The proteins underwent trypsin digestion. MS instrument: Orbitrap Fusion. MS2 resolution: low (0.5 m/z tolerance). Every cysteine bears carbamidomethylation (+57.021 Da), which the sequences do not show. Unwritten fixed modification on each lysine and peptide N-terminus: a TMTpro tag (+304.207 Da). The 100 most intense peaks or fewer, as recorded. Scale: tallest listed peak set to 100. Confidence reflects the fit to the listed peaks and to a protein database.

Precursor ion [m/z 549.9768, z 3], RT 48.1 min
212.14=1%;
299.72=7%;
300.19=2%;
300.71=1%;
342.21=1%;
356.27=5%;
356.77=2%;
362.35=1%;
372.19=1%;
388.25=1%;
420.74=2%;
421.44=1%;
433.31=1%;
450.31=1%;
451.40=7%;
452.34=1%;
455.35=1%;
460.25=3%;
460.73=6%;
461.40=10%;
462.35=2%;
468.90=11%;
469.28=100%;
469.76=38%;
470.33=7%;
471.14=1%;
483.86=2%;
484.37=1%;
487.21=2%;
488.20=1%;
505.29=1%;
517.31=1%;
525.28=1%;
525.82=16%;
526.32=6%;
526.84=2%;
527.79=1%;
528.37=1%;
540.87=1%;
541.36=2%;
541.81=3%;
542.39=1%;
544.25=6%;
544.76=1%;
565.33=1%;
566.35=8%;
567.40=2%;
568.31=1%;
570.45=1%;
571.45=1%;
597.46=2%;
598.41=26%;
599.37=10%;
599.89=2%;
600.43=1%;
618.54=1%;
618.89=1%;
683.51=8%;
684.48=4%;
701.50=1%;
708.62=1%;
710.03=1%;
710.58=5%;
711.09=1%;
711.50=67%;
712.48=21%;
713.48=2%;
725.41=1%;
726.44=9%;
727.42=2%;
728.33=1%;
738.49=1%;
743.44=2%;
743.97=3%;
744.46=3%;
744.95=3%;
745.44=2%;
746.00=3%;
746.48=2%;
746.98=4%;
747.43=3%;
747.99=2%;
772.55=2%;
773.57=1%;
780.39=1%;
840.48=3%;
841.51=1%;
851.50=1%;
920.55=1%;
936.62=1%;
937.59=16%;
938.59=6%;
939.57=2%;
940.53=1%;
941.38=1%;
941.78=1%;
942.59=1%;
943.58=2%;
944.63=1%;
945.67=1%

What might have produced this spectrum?
GVHIPNCDK [99%]

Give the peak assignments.
y1 451.40 | y2 566.35 | y3 726.44 | y4 840.48 | y4++ 420.74 | y5 937.59 | y5++ 469.28 | y6++ 525.82 | b2 461.40 | b3 598.41 | b3++ 299.72 | b4 711.50 | b4++ 356.27 | b7++ 541.81 | y1 M+1 452.34 | b2 M+1 462.35 | y2 M+1 567.40 | b4 M+1 712.48 | y3 M+1 727.42 | y4 M+1 841.51 | y5 M+1 938.59

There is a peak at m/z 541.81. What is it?
What appears at m/z 541.81 is b7++, namely the first 7 residues (GVHIPNC), charge 2+.

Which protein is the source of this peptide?
Insulin-like growth factor-binding protein 3 (IGFBP3, I0FH47), residues 234 to 242; the same sequence is also encoded elsewhere (other genes: 1).

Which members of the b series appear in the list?
b2, b3, b4 and b7.

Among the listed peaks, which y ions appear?
y1, y2, y3, y4, y5 and y6.